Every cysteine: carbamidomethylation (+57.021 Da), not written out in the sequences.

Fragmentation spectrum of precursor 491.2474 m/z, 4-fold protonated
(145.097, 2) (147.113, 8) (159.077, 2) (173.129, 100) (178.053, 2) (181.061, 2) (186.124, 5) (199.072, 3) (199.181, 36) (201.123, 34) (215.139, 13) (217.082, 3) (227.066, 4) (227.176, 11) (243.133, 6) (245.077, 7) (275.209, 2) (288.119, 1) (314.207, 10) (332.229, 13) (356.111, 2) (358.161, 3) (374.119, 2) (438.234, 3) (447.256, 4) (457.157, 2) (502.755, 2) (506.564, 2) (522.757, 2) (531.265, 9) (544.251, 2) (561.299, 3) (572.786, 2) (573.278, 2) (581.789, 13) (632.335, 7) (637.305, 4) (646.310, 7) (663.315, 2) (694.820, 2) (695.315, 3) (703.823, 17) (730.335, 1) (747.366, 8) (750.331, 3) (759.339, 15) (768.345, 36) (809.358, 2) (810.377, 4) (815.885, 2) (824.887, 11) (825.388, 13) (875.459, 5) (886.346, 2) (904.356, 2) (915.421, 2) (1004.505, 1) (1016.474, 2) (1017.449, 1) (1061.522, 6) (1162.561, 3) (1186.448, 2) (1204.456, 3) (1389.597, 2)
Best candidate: SLLLEDETGEKDANDGKK (0.99)
PTMs: none; Matched intensity: 91%; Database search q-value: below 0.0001; Stretches of unproven order: S1-L2
Annotation:
173.129  a2+
768.345  y14++
199.181  int(LL-CO)
201.123  b2+
703.823  y13++
759.339  y14-H2O++
581.789  y11++
825.388  y15++ isotope
332.229  y3+
215.139  int(LE-CO)
824.887  y15++
227.176  int(LL)
314.207  b3+
531.265  y10++
747.366  y7+
147.113  y1+
646.310  y12++
245.077  int(ED)
632.335  y6+
243.133  int(LE)
1061.522  y10+
875.459  y8+
186.124  int(GK)
637.305  y12-H2O++
227.066  int(ED-H2O)
447.256  y4+
561.299  y5+
217.082  int(ED-CO)
1162.561  y11+
695.315  y13-NH3++
438.234  y8++
358.161  int(LED)
159.077  int(TG)
694.820  y13-H2O++
572.786  y11-H2O++
374.119  int(EDE)
573.278  y11-NH3++
502.755  y9++
356.111  int(EDE-H2O)
275.209  y2+
522.757  y10-NH3++
1004.505  y9+
730.335  y7-NH3+
288.119  int(ETG)

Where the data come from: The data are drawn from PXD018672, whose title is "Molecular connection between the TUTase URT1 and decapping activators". Sample from Arabidopsis thaliana. Anti-myc or anti-GFP magnetic bead IP from flower extracts, formaldehyde crosslinking in some; trypsin digestion; nanoLC-MS/MS on Q Exactive+ or TripleTOF 5600; spectral count quantification. Proteolysis was carried out with trypsin.